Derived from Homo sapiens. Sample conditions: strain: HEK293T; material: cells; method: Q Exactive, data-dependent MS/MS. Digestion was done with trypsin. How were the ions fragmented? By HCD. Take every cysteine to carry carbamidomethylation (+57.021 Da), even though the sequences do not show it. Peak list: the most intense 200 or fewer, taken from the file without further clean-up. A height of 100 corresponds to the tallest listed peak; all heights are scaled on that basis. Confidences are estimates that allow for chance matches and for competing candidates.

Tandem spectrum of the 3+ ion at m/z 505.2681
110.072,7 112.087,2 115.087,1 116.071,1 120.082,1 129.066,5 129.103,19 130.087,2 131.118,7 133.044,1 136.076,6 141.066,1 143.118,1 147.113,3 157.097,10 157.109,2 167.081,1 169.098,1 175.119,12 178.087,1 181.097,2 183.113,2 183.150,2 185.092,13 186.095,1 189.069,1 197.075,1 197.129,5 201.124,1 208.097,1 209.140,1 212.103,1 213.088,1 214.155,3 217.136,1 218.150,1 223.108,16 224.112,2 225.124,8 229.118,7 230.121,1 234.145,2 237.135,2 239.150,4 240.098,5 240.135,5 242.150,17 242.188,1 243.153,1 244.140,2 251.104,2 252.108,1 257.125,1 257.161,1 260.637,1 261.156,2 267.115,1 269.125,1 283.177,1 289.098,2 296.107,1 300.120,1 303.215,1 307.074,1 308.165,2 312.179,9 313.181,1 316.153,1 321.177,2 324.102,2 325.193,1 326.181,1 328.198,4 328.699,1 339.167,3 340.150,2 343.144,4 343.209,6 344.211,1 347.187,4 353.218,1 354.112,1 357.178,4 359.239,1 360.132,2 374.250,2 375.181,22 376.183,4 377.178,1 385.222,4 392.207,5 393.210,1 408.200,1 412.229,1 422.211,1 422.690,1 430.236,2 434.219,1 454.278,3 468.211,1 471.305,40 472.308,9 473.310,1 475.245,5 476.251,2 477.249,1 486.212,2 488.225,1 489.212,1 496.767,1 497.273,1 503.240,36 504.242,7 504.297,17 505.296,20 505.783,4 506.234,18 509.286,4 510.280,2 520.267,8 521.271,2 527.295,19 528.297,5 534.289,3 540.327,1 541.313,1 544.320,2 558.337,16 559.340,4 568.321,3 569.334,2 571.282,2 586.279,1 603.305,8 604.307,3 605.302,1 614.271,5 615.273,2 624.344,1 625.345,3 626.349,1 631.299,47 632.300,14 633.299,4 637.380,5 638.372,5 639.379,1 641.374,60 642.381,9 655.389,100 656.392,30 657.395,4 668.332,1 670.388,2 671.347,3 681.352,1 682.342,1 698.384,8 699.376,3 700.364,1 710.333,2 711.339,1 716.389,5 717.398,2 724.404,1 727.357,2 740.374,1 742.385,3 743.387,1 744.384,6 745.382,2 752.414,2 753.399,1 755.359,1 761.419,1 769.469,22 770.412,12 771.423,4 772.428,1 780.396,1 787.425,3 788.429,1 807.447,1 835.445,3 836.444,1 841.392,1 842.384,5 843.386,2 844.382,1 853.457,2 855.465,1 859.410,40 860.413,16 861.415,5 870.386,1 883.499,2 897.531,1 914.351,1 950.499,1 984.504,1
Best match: RSMQQLDPSPARK - 99%
PTMs: none | Theoretical neutral mass: 1512.7831 Da | Error: -0.4 ppm | Explained intensity: 56% | Cleavages seen: 11 of 12 | From protein: Kinetochore-associated protein DSN1 homolog (DSN1, Q9H410) | Residues: 323-335 | Residues the ladder does not order: R1-S2
Interpreted peaks: 147.11 [y1], 303.22 [y2], 374.25 [y3], 471.31 [y4], 558.34 [y5], 655.39 [y6], 328.20 [y6(2+)], 770.41 [y7], 883.50 [y8], 244.14 [b2], 375.18 [b3], 503.24 [b4], 631.30 [b5], 316.15 [b5(2+)], 744.38 [b6], 859.41 [b7], 129.10 [y1-H2O], 130.09 [y1-NH3], 454.28 [y4-NH3], 540.33 [y5-H2O], 541.31 [y5-NH3], 637.38 [y6-H2O], 497.27 [y9-H2O(2+)], 486.21 [b4-NH3], 614.27 [b5-NH3], 727.36 [b6-NH3], 841.39 [b7-H2O], 842.38 [b7-NH3], 347.19 [a3], 475.25 [a4], 603.31 [a5], 716.39 [a6], 157.10 [internal-PS-CO], 167.08 [internal-PS-H2O], 169.10 [internal-PA], 185.09 [internal-PS], 201.12 [internal-LD-CO], 213.09 [internal-DP], 214.16 [internal-QL-CO], 229.12 [internal-LD], 242.15 [internal-QL], 257.13 [internal-QQ], 300.12 [internal-DPS], 357.18 [internal-QLD], 412.23 [internal-SPAR], 509.29 [internal-PSPAR], 112.09 [immonium R-NH3], 186.10 [internal-PS+i], 230.12 [internal-LD+i], 243.15 [internal-QL+i], 328.70 [y6(2+)+i], 376.18 [b3+i], 472.31 [y4+i], 473.31 [y4+2i], 476.25 [a4+i], 504.24 [b4+i], 559.34 [y5+i], 604.31 [a5+i], 615.27 [b5-NH3+i], 632.30 [b5+i], 633.30 [b5+2i], 656.39 [y6+i], 657.40 [y6+2i], 717.40 [a6+i], 745.38 [b6+i], 843.39 [b7-NH3+i], 860.41 [b7+i], 861.42 [b7+2i]